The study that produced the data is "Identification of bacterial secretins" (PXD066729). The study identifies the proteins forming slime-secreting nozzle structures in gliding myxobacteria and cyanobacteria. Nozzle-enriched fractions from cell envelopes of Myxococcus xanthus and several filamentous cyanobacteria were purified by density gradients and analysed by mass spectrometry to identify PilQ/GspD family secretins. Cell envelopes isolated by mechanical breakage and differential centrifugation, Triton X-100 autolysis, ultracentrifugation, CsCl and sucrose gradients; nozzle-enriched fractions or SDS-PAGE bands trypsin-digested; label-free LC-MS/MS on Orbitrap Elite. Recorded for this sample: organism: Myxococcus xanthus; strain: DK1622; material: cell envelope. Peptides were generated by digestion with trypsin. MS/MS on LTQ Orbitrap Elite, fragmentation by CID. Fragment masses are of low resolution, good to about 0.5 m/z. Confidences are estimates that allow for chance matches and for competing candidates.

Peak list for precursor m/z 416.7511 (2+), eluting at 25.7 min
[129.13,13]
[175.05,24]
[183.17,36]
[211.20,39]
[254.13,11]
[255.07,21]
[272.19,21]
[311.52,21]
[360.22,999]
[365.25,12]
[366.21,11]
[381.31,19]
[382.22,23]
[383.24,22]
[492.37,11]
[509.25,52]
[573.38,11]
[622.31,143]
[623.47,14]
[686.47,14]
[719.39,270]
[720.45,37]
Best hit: IPIQYAK
Estimated probability: 99%
Could also be: none
Modifications: none | Chemical formula: C40H65N9O10 | Cleavages seen: 5 of 6 | Precursor neutral mass: 831.488 Da
Peak annotations: 183.17 a(2), 211.20 b(2), 255.07 y(4) 2+, 360.22 y(6) 2+, 381.31 y(3), 509.25 y(4), 622.31 y(5), 623.47 y(5) M+1, 686.47 b(6), 719.39 y(6), 720.45 y(6) M+1